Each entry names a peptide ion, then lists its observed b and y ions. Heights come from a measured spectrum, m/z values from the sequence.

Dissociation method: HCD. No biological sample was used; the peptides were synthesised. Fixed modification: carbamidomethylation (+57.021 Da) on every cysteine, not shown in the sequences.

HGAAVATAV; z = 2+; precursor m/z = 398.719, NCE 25
608.315 (100) = b7+
189.123 (82) = y2+
118.086 (77) = y1+
507.267 (77) = b6+
679.352 (71) = b8+
436.230 (55) = b5+
304.661 (26) = b7++
337.162 (19) = b4+
290.171 (10) = y3+
254.137 (8) = b6++
266.125 (8) = b3+
195.088 (5) = b2+
340.180 (5) = b8++
361.208 (2) = y4+

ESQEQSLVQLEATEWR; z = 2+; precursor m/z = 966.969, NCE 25
1032.511 (100) = y8+
1131.579 (76) = y9+
1331.695 (53) = y11+
662.326 (47) = y5+
791.368 (47) = y6+
904.452 (41) = y7+
361.198 (29) = y2+
1244.663 (29) = y10+
591.289 (24) = y4+
802.358 (24) = b7+
490.241 (18) = y3+
901.426 (18) = b8+
1459.754 (18) = y12+
175.119 (12) = y1+
474.183 (12) = b4+
602.242 (12) = b5+
1142.569 (12) = b10+
1588.797 (12) = y13+
345.140 (6) = b3+
689.274 (6) = b6+
858.931 (6) = y14++
902.447 (6) = y15++

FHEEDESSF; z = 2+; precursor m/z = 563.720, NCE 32
166.086 (100) = y1+
253.118 (43) = y2+
285.135 (40) = b2+
787.289 (38) = b6+
658.247 (32) = b5+
414.177 (24) = b3+
874.321 (20) = b7+
543.220 (14) = b4+
961.353 (13) = b8+
329.627 (2) = b5++
340.150 (2) = y3+
394.148 (1) = b6++

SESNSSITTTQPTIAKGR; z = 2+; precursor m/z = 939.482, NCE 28
1173.659 (100) = y11+
742.457 (92) = y7+
831.444 (42) = y16++
1072.611 (41) = y10+
971.563 (34) = y9+
431.272 (33) = y4+
870.516 (33) = y8+
1286.743 (24) = y12+
232.140 (23) = y2+
1373.775 (18) = y13+
360.235 (13) = y3+
787.928 (13) = y15++
730.907 (12) = y14++
505.189 (11) = b5+
705.305 (9) = b7+
806.353 (9) = b8+
1136.507 (9) = b11+
217.082 (8) = b2+
418.157 (8) = b4+
1460.807 (8) = y14+
592.221 (7) = b6+
687.391 (5) = y13++
907.400 (5) = b9+
544.357 (4) = y5+
643.875 (4) = y12++
304.114 (3) = b3+
895.966 (3) = y17++
175.119 (2) = y1+
645.404 (2) = y6+
1008.448 (2) = b10+
1447.691 (2) = b14+

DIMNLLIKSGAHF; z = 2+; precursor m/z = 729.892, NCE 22
647.353 (100) = b12++
615.837 (59) = y11++
166.086 (50) = y1+
872.499 (45) = y8+
646.331 (36) = y6+
759.415 (36) = y7+
587.286 (32) = b5+
229.118 (27) = b2+
700.370 (27) = b6+
303.145 (18) = y2+
474.202 (18) = b4+
518.236 (18) = y5+
672.379 (18) = y12++
550.317 (14) = y10++
813.454 (14) = b7+
1099.626 (14) = y10+
360.159 (9) = b3+
431.204 (9) = y4+
985.583 (9) = y9+

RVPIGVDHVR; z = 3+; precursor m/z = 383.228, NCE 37
256.177 (100) = b2+
411.246 (44) = y3+
523.335 (31) = b5+
175.119 (24) = y1+
526.273 (19) = y4+
274.187 (17) = y2+
682.363 (13) = y6+
206.127 (11) = y3++
177.118 (7) = b3++
263.640 (4) = y4++
466.314 (4) = b4+
353.230 (3) = b3+
625.342 (3) = y5+
737.430 (3) = b7+
795.447 (1) = y7+

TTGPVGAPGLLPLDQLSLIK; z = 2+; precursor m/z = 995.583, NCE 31
1406.862 (100) = y13+
1026.619 (52) = y9+
584.304 (18) = b7+
701.456 (15) = y6+
1534.920 (15) = y15+
1139.703 (14) = y10+
703.935 (9) = y13++
456.245 (8) = b5+
460.313 (8) = y4+
816.483 (6) = y7+
964.546 (6) = b11+
147.113 (5) = y1+
260.197 (5) = y2+
1309.809 (5) = y12+
1477.899 (5) = y14+
513.267 (4) = b6+
573.397 (4) = y5+
851.462 (4) = b10+
1252.787 (4) = y11+
357.177 (3) = b4+
373.281 (3) = y3+
739.453 (3) = y14++
894.535 (3) = y18++
929.567 (3) = y8+
260.124 (2) = b3+
866.024 (2) = y17++
1633.989 (1) = y16+

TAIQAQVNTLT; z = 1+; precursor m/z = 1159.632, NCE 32
485.272 (100) = b5+
613.330 (70) = b6+
414.235 (64) = b4+
712.399 (54) = b7+
286.176 (49) = b3+
173.092 (32) = b2+
927.489 (11) = b9+
826.442 (7) = b8+
233.150 (4) = y2+
448.240 (2) = y4+

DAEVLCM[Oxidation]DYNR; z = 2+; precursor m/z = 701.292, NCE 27
316.114 (100) = b3+
987.402 (94) = y7+
874.318 (82) = y6+
415.182 (43) = b4+
187.071 (36) = b2+
1086.471 (28) = y8+
714.288 (21) = y5+
494.205 (19) = y7++
437.663 (12) = y6++
567.252 (12) = y4+
452.225 (10) = y3+
528.266 (9) = b5+
543.739 (9) = y8++
289.162 (7) = y2+
175.119 (6) = y1+
1215.513 (6) = y9+
608.260 (5) = y9++
688.297 (2) = b6+
643.779 (1) = y10++